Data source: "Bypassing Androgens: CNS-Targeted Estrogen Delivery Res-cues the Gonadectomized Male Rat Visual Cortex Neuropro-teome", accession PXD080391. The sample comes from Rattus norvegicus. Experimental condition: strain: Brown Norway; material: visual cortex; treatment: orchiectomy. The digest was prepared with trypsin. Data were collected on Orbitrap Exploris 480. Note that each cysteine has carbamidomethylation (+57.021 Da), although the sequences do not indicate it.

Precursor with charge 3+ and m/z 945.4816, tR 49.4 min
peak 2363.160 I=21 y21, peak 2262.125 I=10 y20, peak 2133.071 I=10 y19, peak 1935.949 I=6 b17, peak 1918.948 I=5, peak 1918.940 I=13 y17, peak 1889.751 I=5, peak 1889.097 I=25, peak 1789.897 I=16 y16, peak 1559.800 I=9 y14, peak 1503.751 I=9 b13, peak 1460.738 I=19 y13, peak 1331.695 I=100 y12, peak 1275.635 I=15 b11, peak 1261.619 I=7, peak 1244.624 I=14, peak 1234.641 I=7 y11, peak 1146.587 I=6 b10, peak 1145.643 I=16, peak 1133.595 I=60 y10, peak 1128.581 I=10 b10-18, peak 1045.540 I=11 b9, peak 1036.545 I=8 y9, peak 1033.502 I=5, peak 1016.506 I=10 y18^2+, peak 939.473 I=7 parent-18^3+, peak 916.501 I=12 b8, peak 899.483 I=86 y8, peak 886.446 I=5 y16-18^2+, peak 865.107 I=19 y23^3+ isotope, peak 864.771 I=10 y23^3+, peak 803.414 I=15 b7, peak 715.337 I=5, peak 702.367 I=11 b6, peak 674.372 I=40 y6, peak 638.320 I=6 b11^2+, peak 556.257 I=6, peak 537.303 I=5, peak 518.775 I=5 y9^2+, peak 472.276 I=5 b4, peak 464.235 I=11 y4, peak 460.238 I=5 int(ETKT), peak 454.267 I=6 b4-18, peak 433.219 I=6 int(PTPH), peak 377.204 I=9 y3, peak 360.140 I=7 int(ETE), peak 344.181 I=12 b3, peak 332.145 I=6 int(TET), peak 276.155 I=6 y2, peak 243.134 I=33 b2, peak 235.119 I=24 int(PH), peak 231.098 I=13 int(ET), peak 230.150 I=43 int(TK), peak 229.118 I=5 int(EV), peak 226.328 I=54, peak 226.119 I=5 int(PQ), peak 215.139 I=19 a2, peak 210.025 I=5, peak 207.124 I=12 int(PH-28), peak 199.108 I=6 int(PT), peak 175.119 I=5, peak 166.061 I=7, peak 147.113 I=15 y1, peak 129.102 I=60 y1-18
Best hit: LETKTETIETEVEPTPHPQPLSTEK (secure)
PTMs: none | Molecular formula: C123H200N30O46 | Theoretical neutral mass: 2833.4233 Da | Precursor mass error: -0.1 ppm | Intensity explained: 84% | Observed mass: 2833.423 Da | Residues whose order the peaks leave open: L1-E2, P18-Q19, P20-L21